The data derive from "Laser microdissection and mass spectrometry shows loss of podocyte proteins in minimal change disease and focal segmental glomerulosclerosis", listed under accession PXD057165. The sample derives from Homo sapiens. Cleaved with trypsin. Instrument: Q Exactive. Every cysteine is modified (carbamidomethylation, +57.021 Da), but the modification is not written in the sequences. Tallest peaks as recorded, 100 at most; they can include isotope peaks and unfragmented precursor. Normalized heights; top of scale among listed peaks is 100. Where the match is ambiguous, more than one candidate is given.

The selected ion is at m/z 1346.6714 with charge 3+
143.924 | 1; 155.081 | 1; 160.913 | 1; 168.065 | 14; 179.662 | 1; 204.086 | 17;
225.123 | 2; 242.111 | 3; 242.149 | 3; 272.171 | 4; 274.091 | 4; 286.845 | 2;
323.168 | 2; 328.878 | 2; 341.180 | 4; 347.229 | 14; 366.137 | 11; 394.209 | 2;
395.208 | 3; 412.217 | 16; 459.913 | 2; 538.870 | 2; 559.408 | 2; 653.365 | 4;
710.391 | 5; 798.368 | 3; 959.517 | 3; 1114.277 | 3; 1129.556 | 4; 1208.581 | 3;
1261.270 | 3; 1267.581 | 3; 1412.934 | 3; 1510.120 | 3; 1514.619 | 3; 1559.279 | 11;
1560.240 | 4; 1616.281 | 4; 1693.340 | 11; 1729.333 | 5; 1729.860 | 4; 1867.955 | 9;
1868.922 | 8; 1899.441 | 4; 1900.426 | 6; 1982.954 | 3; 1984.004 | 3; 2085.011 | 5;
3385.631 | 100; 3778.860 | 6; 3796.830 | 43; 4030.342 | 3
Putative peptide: LQPGSVAPGN(deam)GEEVISFATVTDSTSAYSSLLTFHLSTPR
How sure: 40%
Observed mass: 4036.992 Da
Annotated peaks: internal PG 155.081; b2-NH3 225.123; internal PGS 242.111; b2 242.149; y2 272.171; internal PGSV 341.180; internal PGSVA 412.217; b7 653.365; y6 710.391; y30^2 1616.281; y32^2 1693.340; y17 1867.955; y18 1982.954; y32 3385.631; y37-H2O 3778.860; y37 3796.830